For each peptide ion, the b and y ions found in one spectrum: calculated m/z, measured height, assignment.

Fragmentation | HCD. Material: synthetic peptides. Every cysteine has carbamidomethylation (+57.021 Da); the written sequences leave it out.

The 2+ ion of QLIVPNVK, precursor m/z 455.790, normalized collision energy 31
147.113 ... 267 [y1+]
242.150 ... 80 [b2+]
246.181 ... 116 [y2+]
278.676 ... 6 [y5++]
335.218 ... 3 [y6++]
355.234 ... 31 [b3+]
360.224 ... 51 [y3+]
457.277 ... 1000 [y4+]
556.345 ... 260 [y5+]
665.398 ... 3 [b6+]
669.429 ... 273 [y6+]
764.466 ... 9 [b7+]
782.513 ... 34 [y7+]

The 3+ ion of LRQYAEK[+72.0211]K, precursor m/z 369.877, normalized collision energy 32
147.113 ... 505 [y1+]
174.118 ... 42 [y2++]
199.629 ... 142 [b3++]
270.192 ... 411 [b2+]
274.158 ... 77 [y4++]
281.161 ... 62 [b4++]
316.679 ... 30 [b5++]
347.229 ... 1000 [y2+]
355.690 ... 38 [y5++]
398.251 ... 882 [b3+]
476.271 ... 800 [y3+]
497.769 ... 314 [y7++]
547.309 ... 730 [y4+]
561.314 ... 706 [b4+]
632.352 ... 174 [b5+]
710.372 ... 139 [y5+]

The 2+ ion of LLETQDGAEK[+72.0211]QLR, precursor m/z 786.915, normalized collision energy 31
175.119 ... 523 [y1+]
227.175 ... 800 [b2+]
288.203 ... 286 [y2+]
356.218 ... 239 [b3+]
408.732 ... 13 [y6++]
416.262 ... 251 [y3+]
437.243 ... 33 [y7++]
457.266 ... 157 [b4+]
558.786 ... 41 [y9++]
609.310 ... 73 [y10++]
616.378 ... 249 [y4+]
643.317 ... 25 [b11++]
700.351 ... 55 [b6+]
730.373 ... 23 [y12++]
745.420 ... 337 [y5+]
757.373 ... 15 [b7+]
816.457 ... 137 [y6+]
828.410 ... 6 [b8+]
873.479 ... 631 [y7+]
957.452 ... 9 [b9+]
988.506 ... 1000 [y8+]
1116.564 ... 258 [y9+]
1217.612 ... 489 [y10+]
1346.655 ... 317 [y11+]
1398.711 ... 5 [b12+]
1459.739 ... 42 [y12+]

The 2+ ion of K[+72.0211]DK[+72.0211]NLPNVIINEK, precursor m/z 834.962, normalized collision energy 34
147.113 ... 147 [y1+]
276.155 ... 99 [y2+]
316.150 ... 318 [b2+]
390.198 ... 394 [y3+]
503.282 ... 454 [y4+]
516.266 ... 399 [b3+]
616.366 ... 229 [y5+]
630.309 ... 222 [b4+]
715.435 ... 45 [y6+]
743.393 ... 254 [b5+]
829.478 ... 80 [y7+]
926.531 ... 1000 [y8+]
954.489 ... 51 [b7+]
1039.615 ... 126 [y9+]
1053.557 ... 66 [b8+]
1153.658 ... 116 [y10+]
1353.774 ... 53 [y11+]
1468.801 ... 56 [y12+]

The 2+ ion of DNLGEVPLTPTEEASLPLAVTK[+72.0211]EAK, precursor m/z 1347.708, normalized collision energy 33
147.113 ... 37 [y1+]
230.077 ... 334 [b2+]
343.161 ... 197 [b3+]
347.193 ... 62 [y3+]
400.183 ... 111 [b4+]
529.225 ... 282 [b5+]
547.309 ... 110 [y4+]
628.294 ... 104 [b6+]
648.356 ... 188 [y5+]
818.462 ... 129 [y7+]
939.478 ... 73 [b9+]
1028.599 ... 1000 [y9+]
1034.065 ... 52 [y19++]
1141.683 ... 105 [y10+]
1228.715 ... 93 [y11+]
1299.752 ... 154 [y12+]
1428.794 ... 99 [y13+]
1557.837 ... 65 [y14+]
1755.938 ... 333 [y16+]

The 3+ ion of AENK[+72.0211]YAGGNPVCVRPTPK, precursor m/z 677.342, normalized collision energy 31
147.113 ... 419 [y1+]
201.087 ... 438 [b2+]
244.166 ... 734 [y2+]
315.130 ... 285 [b3+]
345.213 ... 42 [y3+]
349.221 ... 33 [y6++]
515.246 ... 1000 [b4+]
598.367 ... 316 [y5+]
612.830 ... 113 [y11++]
641.340 ... 185 [y12++]
697.436 ... 237 [y6+]
749.346 ... 303 [b6+]
794.880 ... 53 [b14++]
806.368 ... 97 [b7+]
863.389 ... 42 [b8+]
977.432 ... 70 [b9+]
1224.652 ... 182 [y11+]
1281.673 ... 195 [y12+]

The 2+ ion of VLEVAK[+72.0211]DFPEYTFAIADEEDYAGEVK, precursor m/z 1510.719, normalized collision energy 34
213.160 ... 497 [b2+]
246.181 ... 180 [y2+]
342.202 ... 1000 [b3+]
432.245 ... 364 [y4+]
441.271 ... 169 [b4+]
503.282 ... 201 [y5+]
512.308 ... 210 [b5+]
666.346 ... 460 [y6+]
781.373 ... 237 [y7+]
827.451 ... 137 [b7+]
910.415 ... 174 [y8+]
1039.458 ... 374 [y9+]
1154.485 ... 198 [y10+]
1225.522 ... 561 [y11+]
1338.606 ... 191 [y12+]
1409.643 ... 257 [y13+]
1556.712 ... 136 [y14+]
1657.759 ... 240 [y15+]

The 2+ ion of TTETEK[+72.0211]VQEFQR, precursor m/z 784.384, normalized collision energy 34
175.119 ... 544 [y1+]
203.103 ... 275 [b2+]
303.178 ... 141 [y2+]
332.145 ... 113 [b3+]
431.214 ... 114 [b7++]
433.193 ... 51 [b4+]
450.246 ... 298 [y3+]
503.769 ... 29 [y7++]
579.289 ... 377 [y4+]
707.347 ... 911 [y5+]
762.352 ... 36 [b6+]
806.416 ... 1000 [y6+]
1006.532 ... 812 [y7+]
1135.574 ... 491 [y8+]
1236.622 ... 648 [y9+]
1365.664 ... 393 [y10+]

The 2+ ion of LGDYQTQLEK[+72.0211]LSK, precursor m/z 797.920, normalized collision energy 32
147.113 ... 416 [y1+]
171.113 ... 223 [b2+]
234.145 ... 457 [y2+]
286.140 ... 982 [b3+]
347.229 ... 184 [y3+]
449.203 ... 102 [b4+]
547.345 ... 448 [y4+]
577.262 ... 54 [b5+]
655.354 ... 31 [y10++]
676.388 ... 159 [y5+]
678.309 ... 34 [b6+]
789.472 ... 570 [y6+]
806.368 ... 29 [b7+]
917.530 ... 130 [y7+]
1018.578 ... 1000 [y8+]
1146.636 ... 292 [y9+]
1309.700 ... 99 [y10+]
1481.748 ... 94 [y12+]

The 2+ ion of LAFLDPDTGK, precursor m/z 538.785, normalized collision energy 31
147.113 ... 1000 [y1+]
185.128 ... 439 [b2+]
204.134 ... 30 [y2+]
305.182 ... 189 [y3+]
332.197 ... 115 [b3+]
420.209 ... 237 [y4+]
482.243 ... 198 [y9++]
517.262 ... 734 [y5+]
560.308 ... 8 [b5+]
632.289 ... 242 [y6+]
745.373 ... 255 [y7+]
772.388 ... 12 [b7+]
873.435 ... 17 [b8+]
892.441 ... 263 [y8+]
930.457 ... 131 [b9+]
963.478 ... 108 [y9+]

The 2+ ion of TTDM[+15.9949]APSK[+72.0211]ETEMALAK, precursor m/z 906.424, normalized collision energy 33
147.113 ... 114 [y1+]
218.150 ... 143 [y2+]
318.130 ... 218 [b3+]
331.234 ... 61 [y3+]
402.271 ... 83 [y4+]
465.165 ... 164 [b4+]
533.312 ... 109 [y5+]
536.202 ... 75 [b5+]
590.300 ... 30 [y10++]
638.826 ... 168 [y11++]
662.354 ... 42 [y6+]
674.345 ... 65 [y12++]
763.402 ... 101 [y7+]
892.444 ... 162 [y8+]
1092.561 ... 77 [y9+]
1179.593 ... 139 [y10+]
1276.645 ... 1000 [y11+]
1347.682 ... 180 [y12+]

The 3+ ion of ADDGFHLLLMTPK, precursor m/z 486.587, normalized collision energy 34
147.113 ... 220 [y1+]
187.071 ... 222 [b2+]
244.166 ... 1000 [y2+]
302.098 ... 32 [b3+]
345.213 ... 185 [y3+]
476.254 ... 91 [y4+]
476.786 ... 182 [y8++]
578.831 ... 59 [y10++]
589.338 ... 143 [y5+]
636.344 ... 51 [y11++]
693.858 ... 47 [y12++]
702.422 ... 216 [y6+]
815.506 ... 208 [y7+]
952.565 ... 97 [y8+]